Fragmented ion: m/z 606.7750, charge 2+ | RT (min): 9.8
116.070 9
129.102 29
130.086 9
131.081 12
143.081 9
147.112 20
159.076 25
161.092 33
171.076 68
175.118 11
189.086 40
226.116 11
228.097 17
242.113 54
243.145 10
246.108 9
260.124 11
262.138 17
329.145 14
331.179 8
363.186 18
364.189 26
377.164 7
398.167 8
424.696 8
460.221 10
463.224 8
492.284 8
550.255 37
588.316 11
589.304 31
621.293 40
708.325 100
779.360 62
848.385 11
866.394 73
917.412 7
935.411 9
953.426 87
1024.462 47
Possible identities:
1. TSASSASASNSSR [99%]
Elemental formula: C44H77N17O23 | Calculated monoisotopic mass: 1211.5378 Da | Mass error: -2.0 ppm | Share of listed intensity explained: 76%
Explained peaks: internal SA-CO 131.081, internal SA 159.076, a2 161.092, b2-H2O 171.076, y1 175.118, b2 189.086, internal SAS-H2O 228.097, b3-H2O 242.113, internal SAS 246.108, b3 260.124, b4-H2O 329.145, y9-H2O++ 424.696, y4 463.224, y5 550.255, y6 621.293, y7 708.325, y8 779.360, y9-H2O 848.385, y9 866.394, y10-H2O 935.411, y10 953.426, y11 1024.462

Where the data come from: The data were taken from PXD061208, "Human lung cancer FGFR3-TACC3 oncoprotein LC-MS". The specimen is from Homo sapiens. The study looks for interaction partners that may mediate oncogenesis driven by the FGFR3-TACC3 fusion in lung cancer. FLAG immunoprecipitates from A549 cells expressing FGFR3 or one of two FGFR3-TACC3 fusion variants (FTS, FTL) were analysed by label-free quantitative proteomics. Sample details: strain: A549; material: cell lysate immunoprecipitate; genotype: FGFR3 overexpression; extract: anti-FLAG immunoprecipitation. Digestion was done with trypsin. Acquisition: HCD on Orbitrap Exploris 480.